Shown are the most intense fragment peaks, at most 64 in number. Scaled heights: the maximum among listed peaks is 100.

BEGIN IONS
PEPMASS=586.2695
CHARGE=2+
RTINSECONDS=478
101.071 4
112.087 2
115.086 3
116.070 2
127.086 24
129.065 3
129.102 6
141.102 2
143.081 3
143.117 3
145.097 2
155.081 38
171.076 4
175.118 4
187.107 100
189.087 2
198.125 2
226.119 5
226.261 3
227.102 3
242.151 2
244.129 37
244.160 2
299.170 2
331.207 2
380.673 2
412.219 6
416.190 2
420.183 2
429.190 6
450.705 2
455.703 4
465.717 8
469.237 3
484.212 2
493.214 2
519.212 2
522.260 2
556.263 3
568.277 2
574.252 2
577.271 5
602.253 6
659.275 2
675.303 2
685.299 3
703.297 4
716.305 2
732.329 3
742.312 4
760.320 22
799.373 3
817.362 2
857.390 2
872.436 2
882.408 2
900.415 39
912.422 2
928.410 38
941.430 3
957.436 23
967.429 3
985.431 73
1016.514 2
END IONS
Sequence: SGDRGETGPAGPA
Confidence: 99%
Modifications: none; Elemental formula: C46H74N16O20; Precursor mass error: -1.8 ppm; Matched intensity: 84%; Bond coverage: 7 of 12; From protein: Collagen alpha-1(I) chain (COL1A1, P02452); Location: 1063-1075; Precursor neutral mass: 1170.524 Da; Residues whose order the peaks leave open: S1-R4, G5-E6, P12-A13
Assignments: 101.071 -> internal-AG-CO | 112.087 -> Imm-R-NH3 | 127.086 -> internal-GP-CO | 129.065 -> internal-AG | 155.081 -> internal-GP | 187.107 -> y2 | 226.119 -> y3-H2O | 244.129 -> y3 | 412.219 -> y5 | 416.190 -> b4 | 420.183 -> b9-H2O^2 | 429.190 -> b9^2 | 455.703 -> b10-H2O^2 | 469.237 -> y6 | 484.212 -> b11-H2O^2 | 493.214 -> b11^2 | 577.271 -> parent-H2O^2 | 602.253 -> b6 | 675.303 -> a7 | 685.299 -> b7-H2O | 703.297 -> b7 | 732.329 -> a8 | 742.312 -> b8-H2O | 760.320 -> b8 | 900.415 -> a10 | 928.410 -> b10 | 957.436 -> a11 | 967.429 -> b11-H2O | 985.431 -> b11

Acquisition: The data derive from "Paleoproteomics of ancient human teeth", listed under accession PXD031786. This one is from Homo sapiens. Recorded for this sample: material: ancient tooth. The peptides result from digestion with trypsin. Data were collected on Orbitrap Exploris 480.